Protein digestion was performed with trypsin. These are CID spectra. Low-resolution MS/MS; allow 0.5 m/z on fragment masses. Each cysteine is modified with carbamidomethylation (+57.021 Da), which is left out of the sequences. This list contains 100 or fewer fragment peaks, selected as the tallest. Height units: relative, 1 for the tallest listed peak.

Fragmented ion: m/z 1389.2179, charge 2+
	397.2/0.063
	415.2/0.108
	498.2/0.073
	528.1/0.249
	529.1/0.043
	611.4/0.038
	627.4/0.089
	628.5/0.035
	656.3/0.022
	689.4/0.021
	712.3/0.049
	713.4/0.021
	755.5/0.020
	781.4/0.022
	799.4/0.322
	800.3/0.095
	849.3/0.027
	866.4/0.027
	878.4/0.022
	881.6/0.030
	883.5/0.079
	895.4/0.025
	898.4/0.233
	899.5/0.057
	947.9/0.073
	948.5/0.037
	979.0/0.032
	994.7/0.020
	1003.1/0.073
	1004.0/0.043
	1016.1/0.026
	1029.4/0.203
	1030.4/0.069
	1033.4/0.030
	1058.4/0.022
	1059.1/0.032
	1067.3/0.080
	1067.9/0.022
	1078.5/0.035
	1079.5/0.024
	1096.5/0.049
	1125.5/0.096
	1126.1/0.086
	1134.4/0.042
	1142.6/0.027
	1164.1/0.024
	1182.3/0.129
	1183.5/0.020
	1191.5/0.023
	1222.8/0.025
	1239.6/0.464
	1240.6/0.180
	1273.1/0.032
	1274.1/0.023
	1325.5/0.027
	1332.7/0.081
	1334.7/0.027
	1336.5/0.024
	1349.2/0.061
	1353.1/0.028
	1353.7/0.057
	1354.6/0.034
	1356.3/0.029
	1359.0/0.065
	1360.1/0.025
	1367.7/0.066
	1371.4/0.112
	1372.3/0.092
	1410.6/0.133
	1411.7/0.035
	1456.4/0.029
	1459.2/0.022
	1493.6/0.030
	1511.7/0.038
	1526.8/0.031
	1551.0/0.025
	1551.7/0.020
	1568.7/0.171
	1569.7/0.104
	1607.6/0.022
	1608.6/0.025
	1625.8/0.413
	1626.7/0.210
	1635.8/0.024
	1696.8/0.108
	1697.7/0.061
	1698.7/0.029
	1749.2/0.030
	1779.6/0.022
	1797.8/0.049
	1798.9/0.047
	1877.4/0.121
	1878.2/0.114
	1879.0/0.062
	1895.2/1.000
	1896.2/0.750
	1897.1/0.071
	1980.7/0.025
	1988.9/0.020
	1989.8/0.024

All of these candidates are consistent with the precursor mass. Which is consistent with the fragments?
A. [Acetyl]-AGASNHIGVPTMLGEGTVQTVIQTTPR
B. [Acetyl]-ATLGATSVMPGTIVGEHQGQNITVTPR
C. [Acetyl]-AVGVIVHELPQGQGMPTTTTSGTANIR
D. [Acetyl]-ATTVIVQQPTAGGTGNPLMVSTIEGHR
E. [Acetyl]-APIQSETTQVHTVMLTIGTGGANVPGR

Option: D; peptide: [Acetyl]-ATTVIVQQPTAGGTGNPLMVSTIEGHR. The b and y ion matches total 6 for A, 3 for B, 2 for C, 29 for D and 3 for E.

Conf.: 99%
Fragment annotation:
ion	m/z
b4-H2O+	397.2
b4+	415.2
y4+	498.2
b5+	528.1
b5+ isotope	529.1
y5+	611.4
b6+	627.4
b6+ isotope	628.5
y6+	712.3
y6+ isotope	713.4
b7+	755.5
y7-H2O+	781.4
y7+	799.4
y7+ isotope	800.3
b8-NH3+	866.4
b8+	883.5
y8+	898.4
y19++	947.9
y9+	1029.4
y9+ isotope	1030.4
y10-NH3+ or y22++	1125.5
y10+	1142.6
y23++	1182.3
b12-H2O+	1191.5
y11+	1239.6
y11+ isotope	1240.6
y26++	1332.7
y12+	1353.7
y12+ isotope	1354.6
b14+	1367.7
y13+	1410.6
y13+ isotope	1411.7
y14-H2O+	1493.6
y14+	1511.7
y15-NH3+	1551.7
y15+	1568.7
y15+ isotope	1569.7
y16-NH3+	1608.6
y16+	1625.8
y16+ isotope	1626.7
b17+	1635.8
y17+	1696.8
y17+ isotope	1697.7
y18+	1797.8
y18+ isotope	1798.9